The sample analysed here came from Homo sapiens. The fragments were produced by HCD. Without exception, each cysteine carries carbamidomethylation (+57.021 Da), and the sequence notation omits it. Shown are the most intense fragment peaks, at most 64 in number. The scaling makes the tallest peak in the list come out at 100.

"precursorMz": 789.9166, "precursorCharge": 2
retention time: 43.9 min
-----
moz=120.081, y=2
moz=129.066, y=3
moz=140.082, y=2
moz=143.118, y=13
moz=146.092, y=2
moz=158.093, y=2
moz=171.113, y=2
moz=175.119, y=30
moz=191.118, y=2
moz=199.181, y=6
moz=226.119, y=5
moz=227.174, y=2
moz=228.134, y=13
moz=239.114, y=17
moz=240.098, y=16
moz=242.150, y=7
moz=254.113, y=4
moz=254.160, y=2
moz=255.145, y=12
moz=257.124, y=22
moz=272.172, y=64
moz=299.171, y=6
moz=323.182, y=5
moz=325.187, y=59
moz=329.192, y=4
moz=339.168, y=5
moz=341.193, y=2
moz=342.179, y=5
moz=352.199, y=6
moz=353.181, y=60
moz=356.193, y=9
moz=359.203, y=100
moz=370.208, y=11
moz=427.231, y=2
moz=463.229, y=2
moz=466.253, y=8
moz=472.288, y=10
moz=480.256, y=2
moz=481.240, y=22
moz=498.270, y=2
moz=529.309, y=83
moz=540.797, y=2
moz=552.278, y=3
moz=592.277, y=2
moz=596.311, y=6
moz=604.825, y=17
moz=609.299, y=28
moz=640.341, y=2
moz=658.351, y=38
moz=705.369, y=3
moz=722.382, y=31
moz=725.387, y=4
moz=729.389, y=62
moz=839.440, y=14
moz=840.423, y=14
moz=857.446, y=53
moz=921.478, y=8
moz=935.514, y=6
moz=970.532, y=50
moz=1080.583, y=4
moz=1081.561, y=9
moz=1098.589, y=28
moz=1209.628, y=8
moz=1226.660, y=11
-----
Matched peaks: y1 (175.12); y2 (272.17); y3 (359.20); y4 (472.29); y5 (529.31); y6 (658.35); y7 (729.39); y8 (857.45); y9 (970.53); y10 (1098.59); b3 (254.11); b4 (353.18); b5 (481.24); b6 (609.30); b7 (722.38); b9 (921.48); y1-NH3 (158.09); y2-H2O (254.16); y2-NH3 (255.15); y3-H2O (341.19); y3-NH3 (342.18); y6-H2O (640.34); y7-H2O++ (356.19); y8-H2O (839.44); y8-NH3 (840.42); y10-H2O (1080.58); y10-NH3 (1081.56); y10-H2O++ (540.80); y11-NH3 (1209.63); y11-H2O++ (604.83); y14-H2O++ (725.39); b5-H2O (463.23); b6-NH3 (592.28); a3 (226.12); a4 (325.19); internal AV-CO (143.12); internal AV (171.11); internal VQ (228.13); internal QL (242.15); internal QQ (257.12); internal AVQ (299.17); internal QQL (370.21); internal AVQQ (427.23); internal QQLQ (498.27)
Top hit: [Gln->pyro-Glu]-QAAVQQLQAEGLSPR
Confidence: secure
PTMs: cyclisation to pyroglutamate on the N-terminus; Calculated monoisotopic mass: 1577.8162 Da; Share of listed intensity explained: 89%; Neutral mass: 1577.819 Da